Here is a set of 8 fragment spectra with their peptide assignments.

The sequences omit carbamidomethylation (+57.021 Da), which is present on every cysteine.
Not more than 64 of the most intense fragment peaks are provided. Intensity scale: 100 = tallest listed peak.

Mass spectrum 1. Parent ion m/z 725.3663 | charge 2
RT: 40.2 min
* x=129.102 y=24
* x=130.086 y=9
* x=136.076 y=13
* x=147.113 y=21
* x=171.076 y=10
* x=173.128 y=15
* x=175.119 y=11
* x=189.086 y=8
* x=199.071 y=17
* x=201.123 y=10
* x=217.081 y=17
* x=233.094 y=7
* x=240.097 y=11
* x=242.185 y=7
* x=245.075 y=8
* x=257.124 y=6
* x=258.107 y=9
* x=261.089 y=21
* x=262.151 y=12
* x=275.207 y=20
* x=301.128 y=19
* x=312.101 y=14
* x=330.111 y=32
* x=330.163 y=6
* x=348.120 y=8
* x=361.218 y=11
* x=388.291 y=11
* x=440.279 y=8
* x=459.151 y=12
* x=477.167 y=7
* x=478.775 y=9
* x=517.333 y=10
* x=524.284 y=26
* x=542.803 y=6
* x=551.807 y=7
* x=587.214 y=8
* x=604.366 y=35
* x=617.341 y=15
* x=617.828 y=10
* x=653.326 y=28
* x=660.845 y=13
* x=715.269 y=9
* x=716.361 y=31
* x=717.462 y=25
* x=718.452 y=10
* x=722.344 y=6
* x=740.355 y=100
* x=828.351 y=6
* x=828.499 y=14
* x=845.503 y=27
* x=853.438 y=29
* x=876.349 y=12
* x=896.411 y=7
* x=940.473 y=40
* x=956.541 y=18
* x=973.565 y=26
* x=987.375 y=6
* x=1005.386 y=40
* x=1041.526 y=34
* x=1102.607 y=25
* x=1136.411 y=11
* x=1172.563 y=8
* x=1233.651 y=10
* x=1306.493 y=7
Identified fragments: 147.113 -> y1+ +K; 275.207 -> y2+ +K; 388.291 -> y3+ +L; 517.333 -> y4+ +E; 604.366 -> y5+ +S; 845.503 -> y7+ +QL; 973.565 -> y8+ +Q; 1102.607 -> y9+ +E; 551.807 -> y9++; 1233.651 -> y10+ +M; 660.845 -> y11++ +S; 217.081 -> b2+ +ES; 348.120 -> b3+ +M; 477.167 -> b4+ +E; 129.102 -> y1-H2O+; 130.086 -> y1-NH3+; 956.541 -> y8-NH3+; 478.775 -> y8-NH3++; 542.803 -> y9-H2O++; 199.071 -> b2-H2O+; 330.111 -> b3-H2O+; 459.151 -> b4-H2O+; 587.214 -> b5-H2O+; 715.269 -> b6-H2O+; 828.351 -> b7-H2O+; 189.086 -> a2+; 716.361 -> precursor-H2O++; 173.128 -> LS-CO internal; 201.123 -> LS internal; 233.094 -> ME-CO internal; 240.097 -> EQ-H2O internal; 242.185 -> LK internal; 257.124 -> QQ internal; 258.107 -> EQ internal; 261.089 -> ME internal; 330.163 -> LSE internal
Candidates:
1. ESMEQQLSELKK (0.99)
Formula: C60H104N16O23S
Bond coverage: 10 of 11
Measured neutral mass: 1448.718 Da

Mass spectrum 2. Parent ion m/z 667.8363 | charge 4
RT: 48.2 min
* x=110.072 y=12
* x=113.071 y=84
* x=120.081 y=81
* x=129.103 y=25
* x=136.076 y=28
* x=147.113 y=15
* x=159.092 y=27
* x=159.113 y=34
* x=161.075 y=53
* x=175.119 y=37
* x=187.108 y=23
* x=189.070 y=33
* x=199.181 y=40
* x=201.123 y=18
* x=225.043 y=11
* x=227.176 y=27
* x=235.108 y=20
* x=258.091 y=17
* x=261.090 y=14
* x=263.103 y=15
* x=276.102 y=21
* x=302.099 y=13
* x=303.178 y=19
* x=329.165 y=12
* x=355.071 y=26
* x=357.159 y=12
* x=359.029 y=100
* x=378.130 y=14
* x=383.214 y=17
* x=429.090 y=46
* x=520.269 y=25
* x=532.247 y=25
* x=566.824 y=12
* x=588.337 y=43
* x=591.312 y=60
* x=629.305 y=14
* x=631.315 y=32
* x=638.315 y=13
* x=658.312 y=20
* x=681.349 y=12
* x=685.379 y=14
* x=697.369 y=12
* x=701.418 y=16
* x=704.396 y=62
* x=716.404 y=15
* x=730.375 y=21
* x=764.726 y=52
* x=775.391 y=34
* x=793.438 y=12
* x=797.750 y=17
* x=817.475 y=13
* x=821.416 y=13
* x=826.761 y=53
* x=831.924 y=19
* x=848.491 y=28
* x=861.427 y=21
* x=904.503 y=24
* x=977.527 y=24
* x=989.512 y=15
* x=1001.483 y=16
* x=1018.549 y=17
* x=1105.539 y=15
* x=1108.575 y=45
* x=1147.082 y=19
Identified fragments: 175.119 -> y1+ +R; 383.214 -> y3+ +AH; 520.269 -> y4+ +H; 591.312 -> y5+ +A; 704.396 -> y6+ +I; 817.475 -> y7+ +L; 904.503 -> y8+ +S; 1018.549 -> y9+ +N; 681.349 -> y12++ +DDL; 775.391 -> y14++ +ST; 831.924 -> y15++ +L; 697.369 -> y19+++; 764.726 -> y21+++ +SD; 797.750 -> y22+++ +V; 826.761 -> y23+++ +S; 110.072 -> Imm-H
Candidates:
1. [Carbamyl]-M[Oxidation]SVSDLADKLSTDDLNSLIAHAHR (0.90)
Formula: C110H182N34O41S
Bond coverage: 15 of 23
Measured neutral mass: 2667.316 Da

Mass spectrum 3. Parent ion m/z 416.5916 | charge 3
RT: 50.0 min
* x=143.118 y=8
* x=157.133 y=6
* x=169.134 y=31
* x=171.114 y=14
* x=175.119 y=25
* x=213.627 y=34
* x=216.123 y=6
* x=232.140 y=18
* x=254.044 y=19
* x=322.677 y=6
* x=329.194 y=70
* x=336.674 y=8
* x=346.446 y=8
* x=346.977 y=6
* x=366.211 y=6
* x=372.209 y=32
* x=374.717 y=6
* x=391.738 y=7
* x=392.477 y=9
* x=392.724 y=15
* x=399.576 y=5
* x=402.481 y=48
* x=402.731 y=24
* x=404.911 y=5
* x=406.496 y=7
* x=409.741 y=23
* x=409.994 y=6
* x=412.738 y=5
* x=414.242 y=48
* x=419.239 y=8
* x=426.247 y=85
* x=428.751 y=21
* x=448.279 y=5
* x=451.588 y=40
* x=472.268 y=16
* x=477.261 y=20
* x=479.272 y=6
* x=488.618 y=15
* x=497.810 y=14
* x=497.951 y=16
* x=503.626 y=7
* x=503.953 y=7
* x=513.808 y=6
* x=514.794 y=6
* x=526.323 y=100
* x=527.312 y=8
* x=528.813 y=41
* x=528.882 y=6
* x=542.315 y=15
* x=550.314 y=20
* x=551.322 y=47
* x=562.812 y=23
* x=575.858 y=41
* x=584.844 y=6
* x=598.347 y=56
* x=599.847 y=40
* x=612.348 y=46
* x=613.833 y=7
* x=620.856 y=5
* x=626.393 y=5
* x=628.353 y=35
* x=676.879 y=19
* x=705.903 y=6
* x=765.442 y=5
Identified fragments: 175.119 -> y1+ +R; 232.140 -> y2+ +G; 329.194 -> y3+ +P; 426.247 -> y4+ +P; 213.627 -> y4++; 391.738 -> y7++ +SLR; 448.279 -> y8++ +L; 497.810 -> y9++ +V; 526.323 -> y10++ +G; 575.858 -> y11++ +V; 765.442 -> y7-NH3+; 528.813 -> b11-NH3++; 169.134 -> a2+
Candidates:
1. PVGVLSLRPPGR (0.99)
Formula: C56H98N18O14
Bond coverage: 9 of 11
Measured neutral mass: 1246.753 Da

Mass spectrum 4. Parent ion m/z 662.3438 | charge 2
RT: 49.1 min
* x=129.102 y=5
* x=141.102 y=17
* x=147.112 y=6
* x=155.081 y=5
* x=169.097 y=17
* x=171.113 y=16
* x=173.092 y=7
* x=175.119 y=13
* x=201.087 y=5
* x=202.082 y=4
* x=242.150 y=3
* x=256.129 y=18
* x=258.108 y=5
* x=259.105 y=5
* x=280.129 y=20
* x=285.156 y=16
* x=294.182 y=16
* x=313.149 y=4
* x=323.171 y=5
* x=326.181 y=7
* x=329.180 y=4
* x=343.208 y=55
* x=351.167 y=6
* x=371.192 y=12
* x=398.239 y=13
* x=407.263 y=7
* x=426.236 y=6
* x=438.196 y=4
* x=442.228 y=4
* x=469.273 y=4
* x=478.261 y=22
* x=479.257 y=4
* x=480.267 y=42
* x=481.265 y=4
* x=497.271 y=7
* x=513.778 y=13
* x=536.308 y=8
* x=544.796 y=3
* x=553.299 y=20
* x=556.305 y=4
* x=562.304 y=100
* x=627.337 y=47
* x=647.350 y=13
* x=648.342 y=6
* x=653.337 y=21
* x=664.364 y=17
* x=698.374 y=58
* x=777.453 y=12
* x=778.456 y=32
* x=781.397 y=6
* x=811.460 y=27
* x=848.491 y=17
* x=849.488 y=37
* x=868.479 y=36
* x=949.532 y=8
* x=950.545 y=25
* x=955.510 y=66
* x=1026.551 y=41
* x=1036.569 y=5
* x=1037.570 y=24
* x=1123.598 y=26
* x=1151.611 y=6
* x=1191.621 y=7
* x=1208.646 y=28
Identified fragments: 175.119 -> y1+ +R; 343.208 -> y3+ +PA; 480.267 -> y4+ +H; 627.337 -> y5+ +F; 698.374 -> y6+ +A; 811.460 -> y7+ +L; 868.479 -> y8+ +G; 955.510 -> y9+ +S; 478.261 -> y9++; 1026.551 -> y10+ +A; 513.778 -> y10++; 1123.598 -> y11+ +P; 562.304 -> y11++; 201.087 -> b2+ +EA; 326.181 -> y3-NH3+; 553.299 -> y11-H2O++; 280.129 -> b3-H2O+; 351.167 -> b4-H2O+; 438.196 -> b5-H2O+; 173.092 -> a2+; 653.337 -> precursor-H2O++; 141.102 -> AP-CO internal; 169.097 -> AP internal; 171.113 -> GL internal; 242.150 -> GLA internal; 256.129 -> PAS internal; 313.149 -> PASG internal; 329.180 -> ASGL internal; 426.236 -> PASGL internal; 497.271 -> PASGLA internal
Candidates:
1. EAPASGLAFHPAR (0.99)
Formula: C59H90N18O17
Bond coverage: 10 of 12
Measured neutral mass: 1322.673 Da

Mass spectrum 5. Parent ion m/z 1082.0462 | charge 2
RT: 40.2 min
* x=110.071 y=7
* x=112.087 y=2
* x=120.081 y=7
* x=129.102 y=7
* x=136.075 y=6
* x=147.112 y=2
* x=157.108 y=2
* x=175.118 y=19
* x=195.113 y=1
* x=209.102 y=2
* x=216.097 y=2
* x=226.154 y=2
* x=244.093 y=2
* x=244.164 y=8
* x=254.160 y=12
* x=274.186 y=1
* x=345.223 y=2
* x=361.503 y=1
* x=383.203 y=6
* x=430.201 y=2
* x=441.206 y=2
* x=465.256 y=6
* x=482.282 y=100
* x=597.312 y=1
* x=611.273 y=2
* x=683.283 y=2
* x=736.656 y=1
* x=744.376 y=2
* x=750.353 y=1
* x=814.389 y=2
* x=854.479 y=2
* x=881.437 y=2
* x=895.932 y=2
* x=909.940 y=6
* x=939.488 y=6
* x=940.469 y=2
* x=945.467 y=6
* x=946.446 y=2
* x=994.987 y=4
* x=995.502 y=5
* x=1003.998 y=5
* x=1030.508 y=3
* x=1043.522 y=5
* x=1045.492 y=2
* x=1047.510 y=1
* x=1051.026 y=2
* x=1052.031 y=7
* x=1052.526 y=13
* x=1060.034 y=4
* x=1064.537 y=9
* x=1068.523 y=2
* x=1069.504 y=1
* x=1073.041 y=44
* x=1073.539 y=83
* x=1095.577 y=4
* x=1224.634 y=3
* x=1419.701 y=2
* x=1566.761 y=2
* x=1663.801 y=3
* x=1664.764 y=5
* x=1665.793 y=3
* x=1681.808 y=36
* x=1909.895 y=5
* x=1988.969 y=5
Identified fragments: 175.118 -> y1+ +R; 274.186 -> y2+ +V; 345.223 -> y3+ +A; 482.282 -> y4+ +H; 597.312 -> y5+ +D; 744.376 -> y6+ +F; 881.437 -> y7+ +H; 1095.577 -> y9+ +TL; 1003.998 -> y17++; 254.160 -> b2+ +RP; 383.203 -> b3+ +E; 939.488 -> b8+; 1068.523 -> b9+ +E; 1419.701 -> b12+ +TLH; 1681.808 -> b14+ +FD; 909.940 -> b15++ +H; 945.467 -> b16++ +A; 1988.969 -> b17+ +V; 994.987 -> b17++; 157.108 -> y1-H2O+; 465.256 -> y4-NH3+; 1663.801 -> b14-H2O+; 1664.764 -> b14-NH3+; 1073.041 -> precursor-H2O++; 1073.539 -> precursor-NH3++; 209.102 -> HA internal; 216.097 -> EN-CO internal; 244.093 -> EN internal; 110.071 -> Imm-H; 112.087 -> Imm-R-NH3; 120.081 -> Imm-F
Candidates:
1. RPENSLLEETLHFDHAVR (0.99)
Formula: C94H147N29O30
Bond coverage: 12 of 17
Measured neutral mass: 2162.078 Da

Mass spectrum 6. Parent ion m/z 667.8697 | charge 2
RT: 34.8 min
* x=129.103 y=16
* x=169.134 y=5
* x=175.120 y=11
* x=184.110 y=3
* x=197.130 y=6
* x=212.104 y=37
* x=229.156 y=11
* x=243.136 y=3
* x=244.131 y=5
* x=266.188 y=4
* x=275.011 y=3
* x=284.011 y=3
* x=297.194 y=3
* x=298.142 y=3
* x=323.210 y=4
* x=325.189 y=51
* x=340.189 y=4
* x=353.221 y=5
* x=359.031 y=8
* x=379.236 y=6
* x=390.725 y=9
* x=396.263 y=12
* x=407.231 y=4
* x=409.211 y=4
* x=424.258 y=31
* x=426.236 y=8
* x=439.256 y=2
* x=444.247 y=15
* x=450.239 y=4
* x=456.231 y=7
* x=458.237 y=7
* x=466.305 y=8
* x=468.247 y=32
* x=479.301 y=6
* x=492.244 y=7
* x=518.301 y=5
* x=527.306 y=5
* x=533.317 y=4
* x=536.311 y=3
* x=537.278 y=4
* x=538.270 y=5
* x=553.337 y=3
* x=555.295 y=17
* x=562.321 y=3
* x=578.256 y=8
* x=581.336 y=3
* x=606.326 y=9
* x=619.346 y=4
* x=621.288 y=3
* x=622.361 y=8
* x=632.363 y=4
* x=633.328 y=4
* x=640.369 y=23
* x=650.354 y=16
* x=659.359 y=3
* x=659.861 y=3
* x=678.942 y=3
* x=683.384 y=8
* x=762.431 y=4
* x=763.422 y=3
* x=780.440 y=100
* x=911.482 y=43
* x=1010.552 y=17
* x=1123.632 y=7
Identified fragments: 175.120 -> y1+ +R; 458.237 -> y4+ +PAD; 683.384 -> y6+ +PK; 780.440 -> y7+ +P; 390.725 -> y7++; 911.482 -> y8+ +M; 1010.552 -> y9+ +V; 1123.632 -> y10+ +L; 562.321 -> y10++; 619.346 -> y11++ +N; 212.104 -> b2+ +PN; 325.189 -> b3+ +L; 424.258 -> b4+ +V; 555.295 -> b5+ +M; 439.256 -> b8++ +PPK; 762.431 -> y7-H2O+; 407.231 -> b4-NH3+; 538.270 -> b5-NH3+; 184.110 -> a2+; 297.194 -> a3+; 396.263 -> a4+; 527.306 -> a5+; 659.359 -> precursor-NH3++; 323.210 -> PPK internal; 606.326 -> PPKPAD internal; 659.861 -> precursor-NH3++ 13C
Candidates:
1. PNLVMPPKPADR (0.99)
Formula: C59H99N17O16S
Bond coverage: 8 of 11
Measured neutral mass: 1333.725 Da

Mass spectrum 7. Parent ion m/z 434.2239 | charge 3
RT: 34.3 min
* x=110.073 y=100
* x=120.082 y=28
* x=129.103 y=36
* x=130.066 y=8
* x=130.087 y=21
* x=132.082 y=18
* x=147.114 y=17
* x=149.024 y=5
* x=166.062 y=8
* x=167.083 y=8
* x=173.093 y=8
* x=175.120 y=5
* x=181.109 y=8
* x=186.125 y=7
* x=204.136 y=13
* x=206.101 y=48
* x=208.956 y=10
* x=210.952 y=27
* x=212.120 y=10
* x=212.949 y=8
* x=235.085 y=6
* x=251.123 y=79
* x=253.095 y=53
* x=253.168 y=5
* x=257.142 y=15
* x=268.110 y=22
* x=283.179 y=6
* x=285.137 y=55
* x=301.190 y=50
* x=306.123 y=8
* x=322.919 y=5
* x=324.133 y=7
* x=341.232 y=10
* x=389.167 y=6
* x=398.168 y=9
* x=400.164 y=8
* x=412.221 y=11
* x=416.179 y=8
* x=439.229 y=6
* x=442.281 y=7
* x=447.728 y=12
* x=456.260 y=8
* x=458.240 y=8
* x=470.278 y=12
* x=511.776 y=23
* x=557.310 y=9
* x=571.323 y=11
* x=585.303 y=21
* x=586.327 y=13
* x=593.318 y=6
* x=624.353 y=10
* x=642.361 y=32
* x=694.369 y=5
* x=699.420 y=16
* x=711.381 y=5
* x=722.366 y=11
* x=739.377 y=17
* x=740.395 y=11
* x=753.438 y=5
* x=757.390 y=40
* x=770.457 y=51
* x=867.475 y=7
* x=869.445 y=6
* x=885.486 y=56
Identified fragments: 147.114 -> y1+ +K; 204.136 -> y2+ +G; 301.190 -> y3+ +P; 699.420 -> y6+ +LRE; 770.457 -> y7+ +A; 885.486 -> y8+ +D; 511.776 -> y9++ +H; 416.179 -> b3+ +MFH; 129.103 -> y1-H2O+; 130.087 -> y1-NH3+; 186.125 -> y2-H2O+; 283.179 -> y3-H2O+; 412.221 -> y4-H2O+; 753.438 -> y7-NH3+; 867.475 -> y8-H2O+; 398.168 -> b3-H2O+; 251.123 -> a2+; 253.095 -> HD internal; 257.142 -> FH-CO internal; 285.137 -> FH internal; 324.133 -> HDA internal; 341.232 -> ALR internal; 400.164 -> FHD internal; 456.260 -> DALR internal; 470.278 -> ALRE internal; 110.073 -> Imm-H; 120.082 -> Imm-F
Candidates:
1. MFHDALREPGK (0.99)
Formula: C57H89N17O16S
Bond coverage: 7 of 10
Measured neutral mass: 1299.650 Da

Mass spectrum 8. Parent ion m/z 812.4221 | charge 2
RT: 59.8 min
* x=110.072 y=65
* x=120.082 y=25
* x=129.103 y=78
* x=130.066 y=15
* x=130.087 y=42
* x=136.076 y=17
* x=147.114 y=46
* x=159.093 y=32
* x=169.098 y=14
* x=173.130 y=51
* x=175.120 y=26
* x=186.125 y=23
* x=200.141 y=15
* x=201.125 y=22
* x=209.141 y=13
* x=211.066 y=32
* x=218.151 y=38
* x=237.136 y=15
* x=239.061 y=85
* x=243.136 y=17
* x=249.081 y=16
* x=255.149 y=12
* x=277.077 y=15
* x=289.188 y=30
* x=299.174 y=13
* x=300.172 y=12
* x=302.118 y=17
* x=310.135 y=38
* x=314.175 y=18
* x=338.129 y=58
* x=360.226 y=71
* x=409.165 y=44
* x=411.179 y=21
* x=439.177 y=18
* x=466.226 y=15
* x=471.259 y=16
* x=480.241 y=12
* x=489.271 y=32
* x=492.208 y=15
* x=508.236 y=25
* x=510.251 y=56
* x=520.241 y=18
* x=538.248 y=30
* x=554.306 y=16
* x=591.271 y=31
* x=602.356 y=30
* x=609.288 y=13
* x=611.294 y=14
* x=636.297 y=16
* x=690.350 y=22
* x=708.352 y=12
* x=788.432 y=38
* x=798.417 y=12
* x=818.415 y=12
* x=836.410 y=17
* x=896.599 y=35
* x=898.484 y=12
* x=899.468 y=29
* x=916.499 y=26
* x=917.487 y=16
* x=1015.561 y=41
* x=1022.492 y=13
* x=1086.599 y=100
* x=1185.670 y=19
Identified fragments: 147.114 -> y1+ +K; 218.151 -> y2+ +A; 289.188 -> y3+ +A; 360.226 -> y4+ +A; 489.271 -> y5+ +E; 602.356 -> y6+ +L; 788.432 -> y7+ +W; 916.499 -> y8+ +Q; 1015.561 -> y9+ +V; 1086.599 -> y10+ +A; 1185.670 -> y11+ +V; 302.118 -> b2+ +[Acetyl]-VC; 439.177 -> b3+ +H; 538.248 -> b4+ +V; 609.288 -> b5+ +A; 708.352 -> b6+ +V; 836.410 -> b7+ +Q; 1022.492 -> b8+ +W; 129.103 -> y1-H2O+; 130.087 -> y1-NH3+; 200.141 -> y2-H2O+; 201.125 -> y2-NH3+; 471.259 -> y5-H2O+; 898.484 -> y8-H2O+; 899.468 -> y8-NH3+; 520.241 -> b4-H2O+; 591.271 -> b5-H2O+; 690.350 -> b6-H2O+; 411.179 -> a3+; 510.251 -> a4+; 209.141 -> HV-CO internal; 237.136 -> HV internal; 243.136 -> LE internal; 299.174 -> AVQ internal; 300.172 -> WL internal; 314.175 -> LEA internal; 110.072 -> Imm-H; 159.093 -> Imm-W
Candidates:
1. [Acetyl]-VCHVAVQWLEAAAK (0.99)
Formula: C73H114N20O20S
Bond coverage: 12 of 13
Measured neutral mass: 1622.830 Da

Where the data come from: The origin of the sample is Homo sapiens. The experiment used HCD for fragmentation.